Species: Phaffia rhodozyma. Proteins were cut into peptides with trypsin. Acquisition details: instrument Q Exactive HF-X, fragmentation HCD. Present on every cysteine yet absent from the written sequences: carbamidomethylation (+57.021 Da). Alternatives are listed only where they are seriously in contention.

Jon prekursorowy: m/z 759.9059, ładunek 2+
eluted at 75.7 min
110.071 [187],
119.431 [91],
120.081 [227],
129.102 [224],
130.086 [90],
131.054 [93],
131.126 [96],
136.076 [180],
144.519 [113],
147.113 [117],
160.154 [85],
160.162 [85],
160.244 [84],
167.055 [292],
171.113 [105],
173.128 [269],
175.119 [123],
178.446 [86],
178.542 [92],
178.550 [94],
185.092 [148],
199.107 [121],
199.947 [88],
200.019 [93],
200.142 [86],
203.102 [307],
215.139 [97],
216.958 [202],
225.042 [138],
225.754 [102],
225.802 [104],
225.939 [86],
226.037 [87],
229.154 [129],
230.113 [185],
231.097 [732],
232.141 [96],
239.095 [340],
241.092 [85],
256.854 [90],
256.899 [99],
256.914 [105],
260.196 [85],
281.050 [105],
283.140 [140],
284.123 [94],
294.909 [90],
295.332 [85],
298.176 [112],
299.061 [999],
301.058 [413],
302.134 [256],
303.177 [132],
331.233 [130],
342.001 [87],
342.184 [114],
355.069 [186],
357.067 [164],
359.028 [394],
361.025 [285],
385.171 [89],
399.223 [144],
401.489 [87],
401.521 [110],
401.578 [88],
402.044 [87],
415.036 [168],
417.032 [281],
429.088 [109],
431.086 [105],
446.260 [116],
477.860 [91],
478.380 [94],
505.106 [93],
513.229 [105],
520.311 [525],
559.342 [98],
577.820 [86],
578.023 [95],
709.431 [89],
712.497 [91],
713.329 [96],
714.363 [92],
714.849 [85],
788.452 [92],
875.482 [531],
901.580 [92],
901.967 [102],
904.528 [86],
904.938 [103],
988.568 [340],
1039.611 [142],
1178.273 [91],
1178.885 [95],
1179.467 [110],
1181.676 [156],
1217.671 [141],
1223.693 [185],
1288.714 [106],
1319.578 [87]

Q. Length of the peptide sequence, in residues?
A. Residue count: 14.

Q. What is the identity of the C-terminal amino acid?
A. K, lysine.

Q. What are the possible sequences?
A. TEATQLSTQLDALK (0.99)

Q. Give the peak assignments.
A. y1 = 147.113, y2 = 260.196, y3 = 331.233, y4 = 446.260, y5 = 559.342, y7 = 788.452, y8 = 875.482, y9 = 988.568, y11 = 1217.671, y12 = 1288.714, b2 = 231.097, b3 = 302.134, y1-H2O = 129.102, y1-NH3 = 130.086, b3-H2O = 284.123, b4-H2O = 385.171, b5-H2O = 513.229, a2 = 203.102